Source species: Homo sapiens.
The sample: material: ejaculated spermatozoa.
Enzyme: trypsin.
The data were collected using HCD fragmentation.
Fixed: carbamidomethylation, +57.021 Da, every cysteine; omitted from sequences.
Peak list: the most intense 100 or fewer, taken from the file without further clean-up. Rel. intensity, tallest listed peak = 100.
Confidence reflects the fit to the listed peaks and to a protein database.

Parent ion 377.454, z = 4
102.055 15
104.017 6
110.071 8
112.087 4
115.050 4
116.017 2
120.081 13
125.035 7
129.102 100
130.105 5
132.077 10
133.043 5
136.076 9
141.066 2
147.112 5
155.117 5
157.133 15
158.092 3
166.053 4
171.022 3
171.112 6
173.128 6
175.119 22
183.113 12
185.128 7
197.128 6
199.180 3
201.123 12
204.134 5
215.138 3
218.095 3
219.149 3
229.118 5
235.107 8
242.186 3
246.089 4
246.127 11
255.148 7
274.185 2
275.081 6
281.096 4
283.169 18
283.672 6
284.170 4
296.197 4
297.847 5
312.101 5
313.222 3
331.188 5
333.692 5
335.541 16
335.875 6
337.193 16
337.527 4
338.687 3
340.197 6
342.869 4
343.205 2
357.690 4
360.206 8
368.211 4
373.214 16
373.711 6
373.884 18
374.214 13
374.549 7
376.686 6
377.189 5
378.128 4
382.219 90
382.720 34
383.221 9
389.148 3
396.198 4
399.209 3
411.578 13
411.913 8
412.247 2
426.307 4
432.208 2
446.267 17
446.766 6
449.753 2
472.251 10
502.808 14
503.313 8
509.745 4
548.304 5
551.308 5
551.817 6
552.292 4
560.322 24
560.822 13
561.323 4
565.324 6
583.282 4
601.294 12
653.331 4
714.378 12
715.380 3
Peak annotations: immonium H at 110.071, immonium R-NH3 at 112.087, immonium C(cam) at 133.043, y1-NH3 at 158.092, y1 at 175.119, y6+++ at 255.148, b2 at 275.081, y4++ at 283.169, y4++ isotope at 283.672, y4++ 2nd isotope at 284.170, y7+++ at 297.847, y5++ at 333.692, y8+++ at 335.541, y8+++ isotope at 335.875, y6-H2O++ at 373.214, y9+++ at 373.884, y6++ at 382.219, y6++ isotope at 382.720, y6++ 2nd isotope at 383.221, int. CID at 389.148, y10+++ at 411.578, y10+++ isotope at 411.913, y10+++ 2nd isotope at 412.247, y7++ at 446.267, y7++ isotope at 446.766, y8++ at 502.808, y8++ isotope at 503.313, y4-NH3 at 548.304, y9++ at 560.322, y9++ isotope at 560.822, y9++ 2nd isotope at 561.323
Candidate: NCIDLKPTPHRR
Reliability: 99%
Not ruled out: none
Formula: C63H107N23O18S
Theoretical neutral mass: 1505.7885 Da
Bonds covered: 8 of 11
Protein: EF-hand domain-containing family member C2 (EFHC2, Q5JST6)
Protein's organism: Homo sapiens
Neutral mass: 1505.787 Da